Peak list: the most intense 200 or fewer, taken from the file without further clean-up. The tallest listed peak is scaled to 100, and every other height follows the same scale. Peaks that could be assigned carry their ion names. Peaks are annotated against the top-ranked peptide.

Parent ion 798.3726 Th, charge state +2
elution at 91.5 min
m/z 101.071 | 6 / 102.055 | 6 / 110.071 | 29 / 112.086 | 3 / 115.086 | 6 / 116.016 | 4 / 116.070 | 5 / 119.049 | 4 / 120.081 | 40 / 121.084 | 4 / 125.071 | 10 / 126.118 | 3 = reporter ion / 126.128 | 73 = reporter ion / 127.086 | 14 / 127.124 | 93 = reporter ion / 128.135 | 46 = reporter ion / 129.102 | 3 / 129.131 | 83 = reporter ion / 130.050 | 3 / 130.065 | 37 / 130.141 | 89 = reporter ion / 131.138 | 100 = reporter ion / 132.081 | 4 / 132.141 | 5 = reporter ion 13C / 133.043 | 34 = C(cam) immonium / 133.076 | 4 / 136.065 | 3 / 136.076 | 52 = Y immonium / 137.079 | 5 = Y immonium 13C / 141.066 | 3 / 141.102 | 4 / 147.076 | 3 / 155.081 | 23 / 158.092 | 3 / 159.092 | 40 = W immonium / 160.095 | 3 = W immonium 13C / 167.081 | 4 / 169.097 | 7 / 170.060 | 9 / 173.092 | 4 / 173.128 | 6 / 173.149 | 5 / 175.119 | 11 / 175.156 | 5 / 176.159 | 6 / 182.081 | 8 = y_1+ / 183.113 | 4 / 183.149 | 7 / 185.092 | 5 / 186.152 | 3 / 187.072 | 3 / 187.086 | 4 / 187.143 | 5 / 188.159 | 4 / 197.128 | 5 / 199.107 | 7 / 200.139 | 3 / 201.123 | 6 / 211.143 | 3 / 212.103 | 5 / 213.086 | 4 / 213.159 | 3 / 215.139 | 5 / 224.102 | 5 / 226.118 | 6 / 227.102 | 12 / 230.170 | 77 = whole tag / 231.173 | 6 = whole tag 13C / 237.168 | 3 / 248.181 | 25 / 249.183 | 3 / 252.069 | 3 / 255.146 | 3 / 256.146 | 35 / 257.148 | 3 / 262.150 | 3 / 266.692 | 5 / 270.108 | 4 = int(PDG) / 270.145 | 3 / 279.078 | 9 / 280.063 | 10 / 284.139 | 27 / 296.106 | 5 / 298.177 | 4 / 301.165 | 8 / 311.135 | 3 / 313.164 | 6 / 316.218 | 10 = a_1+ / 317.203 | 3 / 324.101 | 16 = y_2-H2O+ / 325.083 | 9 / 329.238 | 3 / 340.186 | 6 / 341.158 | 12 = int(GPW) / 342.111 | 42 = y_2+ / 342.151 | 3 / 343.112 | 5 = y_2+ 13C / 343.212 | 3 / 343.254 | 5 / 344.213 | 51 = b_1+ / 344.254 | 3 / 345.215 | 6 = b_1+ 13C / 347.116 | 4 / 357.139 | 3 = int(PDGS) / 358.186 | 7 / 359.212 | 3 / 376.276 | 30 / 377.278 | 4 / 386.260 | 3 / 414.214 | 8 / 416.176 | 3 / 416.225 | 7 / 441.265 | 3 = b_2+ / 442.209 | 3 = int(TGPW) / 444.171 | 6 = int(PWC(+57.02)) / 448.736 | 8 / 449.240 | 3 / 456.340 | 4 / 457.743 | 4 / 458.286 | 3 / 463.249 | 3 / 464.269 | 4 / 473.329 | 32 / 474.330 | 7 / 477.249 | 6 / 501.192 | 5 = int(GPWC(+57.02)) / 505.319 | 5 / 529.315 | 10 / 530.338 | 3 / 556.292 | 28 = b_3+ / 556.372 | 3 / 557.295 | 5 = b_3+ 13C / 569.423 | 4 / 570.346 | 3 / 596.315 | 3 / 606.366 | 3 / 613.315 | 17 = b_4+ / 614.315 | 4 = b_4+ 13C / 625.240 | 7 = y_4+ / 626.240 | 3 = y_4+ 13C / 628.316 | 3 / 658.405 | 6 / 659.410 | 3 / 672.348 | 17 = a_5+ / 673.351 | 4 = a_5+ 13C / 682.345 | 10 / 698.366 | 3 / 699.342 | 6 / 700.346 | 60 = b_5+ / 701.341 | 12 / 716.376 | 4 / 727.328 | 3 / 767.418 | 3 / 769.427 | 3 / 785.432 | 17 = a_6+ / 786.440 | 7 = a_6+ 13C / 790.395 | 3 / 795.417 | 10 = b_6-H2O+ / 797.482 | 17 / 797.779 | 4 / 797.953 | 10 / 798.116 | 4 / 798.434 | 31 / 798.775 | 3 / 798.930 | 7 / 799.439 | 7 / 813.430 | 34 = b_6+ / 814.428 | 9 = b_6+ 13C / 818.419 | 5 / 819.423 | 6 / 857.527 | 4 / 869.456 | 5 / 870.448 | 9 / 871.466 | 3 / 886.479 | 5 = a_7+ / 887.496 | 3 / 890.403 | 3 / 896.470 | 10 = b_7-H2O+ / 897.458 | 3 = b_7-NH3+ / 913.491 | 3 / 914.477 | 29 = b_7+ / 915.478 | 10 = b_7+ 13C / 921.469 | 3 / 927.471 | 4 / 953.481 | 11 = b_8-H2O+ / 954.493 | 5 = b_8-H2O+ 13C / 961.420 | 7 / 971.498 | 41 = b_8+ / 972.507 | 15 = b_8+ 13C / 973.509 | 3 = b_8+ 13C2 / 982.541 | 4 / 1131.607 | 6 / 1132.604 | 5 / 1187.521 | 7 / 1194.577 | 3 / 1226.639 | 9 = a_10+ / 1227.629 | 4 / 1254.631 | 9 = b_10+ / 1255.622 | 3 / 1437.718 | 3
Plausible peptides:
1) (+229.16)-NPDGSITGPWC(+57.02)Y | high
Modified residues: a TMT 6/10/11-plex tag on the N-terminus and carbamidomethylation on C11; Formula: C68[13C]4H103N16[15N]O22S; Matched intensity: 56%; Backbone bonds with an ion: 10 of 11; Protein match: Prothrombin (F2, P00735); Position in protein: 160-171; Protein's organism: Bos taurus; Observed mass: 1594.731 Da; Termini: one end was not made by the enzyme; Order taken from the database: P9-W10

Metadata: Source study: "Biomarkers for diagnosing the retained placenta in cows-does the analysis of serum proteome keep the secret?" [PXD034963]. The sample was obtained from Bos taurus. Recorded for this sample: material: serum; time: 12-24 h after calving; mixed groups: retained placenta and physiologic puerperium samples plus pooled internal standard. Proteins were digested with trypsin. Recorded on Q Exactive.